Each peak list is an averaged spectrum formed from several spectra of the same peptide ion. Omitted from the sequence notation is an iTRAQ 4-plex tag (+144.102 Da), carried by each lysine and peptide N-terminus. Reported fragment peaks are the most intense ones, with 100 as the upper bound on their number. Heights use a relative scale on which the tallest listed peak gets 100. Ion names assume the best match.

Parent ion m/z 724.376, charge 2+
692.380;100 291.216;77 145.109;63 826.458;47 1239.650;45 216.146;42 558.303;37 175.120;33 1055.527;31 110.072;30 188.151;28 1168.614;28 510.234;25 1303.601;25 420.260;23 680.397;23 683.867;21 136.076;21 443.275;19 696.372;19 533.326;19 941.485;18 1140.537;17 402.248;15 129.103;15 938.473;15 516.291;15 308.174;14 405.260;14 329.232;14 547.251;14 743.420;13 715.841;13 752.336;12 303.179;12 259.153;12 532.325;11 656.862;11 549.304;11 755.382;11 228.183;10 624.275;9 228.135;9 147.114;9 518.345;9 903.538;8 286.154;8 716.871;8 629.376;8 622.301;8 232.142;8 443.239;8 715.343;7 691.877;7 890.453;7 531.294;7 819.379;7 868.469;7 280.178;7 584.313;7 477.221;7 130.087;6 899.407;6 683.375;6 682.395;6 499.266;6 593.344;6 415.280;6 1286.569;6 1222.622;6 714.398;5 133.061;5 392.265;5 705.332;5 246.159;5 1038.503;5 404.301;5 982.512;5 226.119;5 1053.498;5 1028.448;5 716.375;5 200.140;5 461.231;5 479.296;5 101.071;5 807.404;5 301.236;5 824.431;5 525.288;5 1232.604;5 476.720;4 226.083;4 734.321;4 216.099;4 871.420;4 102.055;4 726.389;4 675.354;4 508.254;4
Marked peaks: 101.071: immonium Q, 145.109: intact tag, 175.120: y1, 188.151: a1, 216.146: b1, 286.154: y2-NH3, 301.236: a2, 303.179: y2, 329.232: b2, 402.248: y3, 415.280: a3, 443.275: b3, 499.266: y4-NH3, 516.291: y4, 558.303: b4, 629.376: y5, 692.380: parent-CH4SO 2+, 705.332: b5, 726.389: y6-NH3, 743.420: y6, 755.382: b6-CH4SO, 819.379: b6, 826.458: y7-CH4SO, 868.469: b7-CH4SO, 890.453: y7, 941.485: y8-CH4SO, 982.512: b8-CH4SO, 1055.527: y9-CH4SO, 1168.614: y10-CH4SO, 1232.604: y10
Peptide candidates:
1) ALNDM(+15.99)NINVQR, probability 0.99
Mods: oxidation on M5; Chemical formula: C56[13C]3H102N19[15N]O20S; Calculated monoisotopic mass: 1446.7371 Da

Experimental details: The sample originates from Plasmodium falciparum. Method used for fragmentation: HCD.